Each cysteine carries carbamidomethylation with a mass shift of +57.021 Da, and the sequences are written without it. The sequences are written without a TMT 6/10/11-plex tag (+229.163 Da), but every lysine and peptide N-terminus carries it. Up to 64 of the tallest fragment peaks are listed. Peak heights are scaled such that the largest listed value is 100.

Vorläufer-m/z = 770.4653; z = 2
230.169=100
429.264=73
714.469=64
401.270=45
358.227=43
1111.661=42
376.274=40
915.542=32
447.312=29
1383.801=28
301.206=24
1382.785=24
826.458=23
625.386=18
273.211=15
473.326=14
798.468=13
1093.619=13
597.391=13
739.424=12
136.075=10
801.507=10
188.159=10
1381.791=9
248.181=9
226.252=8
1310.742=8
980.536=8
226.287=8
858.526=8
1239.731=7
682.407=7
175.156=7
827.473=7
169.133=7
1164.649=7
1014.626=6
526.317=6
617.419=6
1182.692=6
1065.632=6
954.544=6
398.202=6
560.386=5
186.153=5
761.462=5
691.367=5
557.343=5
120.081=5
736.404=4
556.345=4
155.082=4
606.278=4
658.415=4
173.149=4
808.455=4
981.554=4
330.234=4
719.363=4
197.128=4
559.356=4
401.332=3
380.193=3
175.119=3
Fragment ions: 376.274 -> y1 +K; 447.312 -> y2 +A; 560.386 -> y3 +L; 617.419 -> y4 +G; 714.469 -> y5 +P; 801.507 -> y6 +S; 858.526 -> y7 +G; 915.542 -> y8 +G; 1014.626 -> y9 +V; 1111.661 -> y10 +P; 1182.692 -> y11 +A; 1239.731 -> y12 +G; 301.206 -> b1 +A; 358.227 -> b2 +G; 429.264 -> b3 +A; 526.317 -> b4 +P; 625.386 -> b5 +V; 682.407 -> b6 +G; 739.424 -> b7 +G; 826.458 -> b8 +S; 980.536 -> b10 +PG; 1093.619 -> b11 +L; 1164.649 -> b12 +A; 808.455 -> b8-H2O; 273.211 -> a1; 330.234 -> a2; 401.270 -> a3; 597.391 -> a5; 798.468 -> a8; 761.462 -> precursor-H2O 2+; 155.082 -> int. PG; 169.133 -> int. PV-CO; 197.128 -> int. PV; 398.202 -> int. PVGGS; 230.169 -> whole tag
Candidate: AGAPVGGSPGLAK (0.99)
Mods: only the fixed ones
Formula: C63[13C]8H120N16[15N]2O19
Calculated mass: 1538.9186 Da
Mass error: -1.7 ppm
Share of listed intensity explained: 77%
Bond coverage: 12 of 12
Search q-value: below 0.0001
Taxon: Homo sapiens
Observed mass: 1538.916 Da
Order not fixed by the main ion series: none

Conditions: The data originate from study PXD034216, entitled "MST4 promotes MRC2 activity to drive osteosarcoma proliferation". The biological source of the sample is Homo sapiens. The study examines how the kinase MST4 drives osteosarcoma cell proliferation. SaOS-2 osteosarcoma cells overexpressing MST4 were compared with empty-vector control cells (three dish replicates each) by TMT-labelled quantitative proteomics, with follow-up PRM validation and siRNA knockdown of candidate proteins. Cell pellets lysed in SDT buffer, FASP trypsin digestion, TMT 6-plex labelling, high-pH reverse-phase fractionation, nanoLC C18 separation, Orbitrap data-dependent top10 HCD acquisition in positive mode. Recorded for this sample: strain: SaOS-2; material: osteosarcoma cells; tmt mix: MST4 overexpression and empty vector control, three replicates each. Protease used: trypsin. Fragmentation was carried out by HCD, with Orbitrap Fusion as the instrument.